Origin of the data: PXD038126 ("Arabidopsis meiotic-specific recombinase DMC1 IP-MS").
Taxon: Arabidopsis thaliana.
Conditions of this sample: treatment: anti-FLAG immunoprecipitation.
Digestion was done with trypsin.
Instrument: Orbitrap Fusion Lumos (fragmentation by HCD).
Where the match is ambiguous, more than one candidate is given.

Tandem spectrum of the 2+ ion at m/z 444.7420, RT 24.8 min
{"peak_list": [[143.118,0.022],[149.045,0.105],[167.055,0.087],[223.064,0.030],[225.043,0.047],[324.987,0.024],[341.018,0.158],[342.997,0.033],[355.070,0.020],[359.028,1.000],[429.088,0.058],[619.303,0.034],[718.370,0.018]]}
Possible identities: {"GLVTDEVR": "90%"}
Formula: C37H65N11O14
Calculated monoisotopic mass: 887.4712 Da
Precursor error: -2.0 ppm
Bond coverage: 2 of 7
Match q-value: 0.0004
Source protein: (thale cress) hypothetical protein (At1g56580, A0A178WAJ6)
Protein's organism: Arabidopsis thaliana
Order not fixed by the main ion series: G1-L2, T4-R8
Annotated peaks:
a2 143.118
y5 619.303
y6 718.370